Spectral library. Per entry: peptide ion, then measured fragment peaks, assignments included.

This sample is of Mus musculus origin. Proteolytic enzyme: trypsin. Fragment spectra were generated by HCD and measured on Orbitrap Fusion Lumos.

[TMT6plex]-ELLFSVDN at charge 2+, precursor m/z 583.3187
  120.081 22 "imm. F"
  133.061 26 "y1"
  159.113 9 "int SV-28"
  178.203 11
  180.102 2
  185.056 5
  187.108 6 "int SV"
  213.051 9
  215.103 3 "int VD"
  217.097 5
  230.077 9 "y2-18"
  230.170 11 "intact tag"
  231.061 21 "y2-17"
  248.088 19 "y2"
  289.130 8
  302.135 3 "int SVD"
  331.218 6 "a1"
  359.213 32 "b1"
  376.276 15
  402.214 6
  444.302 10 "a2"
  472.297 64 "b2"
  489.360 5
  491.303 2
  557.386 12 "a3"
  578.335 3
  585.381 100 "b3"
  617.419 6
  649.265 3
  688.457 3
  703.356 4
  704.454 12 "a4"
  732.449 54 "b4"
  789.471 3
  791.486 11 "a5"
  801.471 55 "b5-18"
  819.481 42 "b5"
  890.555 3
  900.539 4 "b6-18"
  1033.576 7 "b7"
Confidence: very strong, 99%

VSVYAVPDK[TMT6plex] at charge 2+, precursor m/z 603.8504
  136.076 9 "imm. Y"
  159.113 3 "a2"
  169.097 2 "b2-18"
  171.113 2 "int AV"
  178.201 3
  187.108 5 "b2"
  207.113 4 "int YA-28"
  230.170 11 "intact tag"
  235.108 13 "int YA"
  235.144 4 "int VY-28"
  240.134 2
  263.139 5 "int VY"
  268.166 11 "b3-18"
  286.176 2 "b3"
  289.155 3
  294.181 2
  294.681 3
  332.161 7 "int SVY-18"
  334.176 9 "int VYA"
  339.203 4
  350.171 9 "int SVY"
  357.213 1
  358.176 1
  359.213 2
  376.276 39 "y1"
  388.223 2
  393.213 2
  394.222 3
  403.198 15
  421.208 9 "int SVYA"
  431.228 2 "b4-18"
  474.273 2 "y2-17"
  491.303 8 "y2"
  502.266 3 "b5-18"
  588.355 100 "y3"
  687.424 14 "y4"
  758.461 8 "y5"
  921.523 4 "y6"
  1049.595 3
  1052.604 2
Confidence: very strong, 99%

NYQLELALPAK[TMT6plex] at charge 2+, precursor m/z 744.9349
  120.081 3
  136.076 9 "imm. Y"
  178.201 5
  197.129 3
  214.155 2 "int QL-28"
  230.170 16 "intact tag"
  233.092 2
  242.150 4 "int QL"
  243.134 5 "int LE"
  250.119 11 "a2"
  278.114 6 "b2"
  292.130 5 "int YQ"
  353.183 2 "int QLE-18"
  354.167 2
  371.193 4 "int QLE"
  372.120 3
  376.276 33 "y1"
  388.163 2 "b3-18"
  389.146 5 "b3-17"
  406.173 20 "b3"
  414.292 3
  447.313 7 "y2"
  463.308 4
  519.257 4 "b4"
  534.346 3
  543.364 2
  544.366 100 "y3"
  626.371 3
  631.272 2 "b5-17"
  635.393 5
  648.299 3 "b5"
  657.450 27 "y4"
  728.487 18 "y5"
  827.519 7
  841.571 11 "y6"
  904.461 3
  905.464 3
  970.613 7 "y7"
  976.502 3
  1083.697 4 "y8"
Confidence: very strong, 99%

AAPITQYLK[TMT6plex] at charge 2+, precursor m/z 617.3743
  120.081 7
  136.076 10 "imm. Y"
  159.092 6
  171.113 4
  175.119 10
  178.199 11
  178.205 17
  183.149 75 "int PI-28"
  195.076 5
  197.128 5 "int IT-18"
  201.123 5
  211.144 31 "int PI"
  212.103 4 "int TQ-18"
  215.139 7 "int IT"
  230.113 16 "int TQ"
  230.170 42 "intact tag"
  240.134 18 "b3"
  248.181 5
  272.172 5
  294.181 14 "int PIT-18"
  312.192 21 "int PIT"
  325.224 3
  376.276 86 "y1"
  393.177 5 "int TQY"
  440.250 6 "int PITQ"
  463.308 5
  464.310 5
  489.360 67 "y2"
  504.334 6
  537.333 4 "y7-18^2+"
  577.352 4
  619.363 4
  652.423 94 "y3"
  763.455 19 "y4-17"
  780.481 38 "y4"
  820.476 4
  855.486 4
  863.518 4 "y5-18"
  881.528 100 "y5"
  994.612 16 "y6"
Confidence: very strong, 99%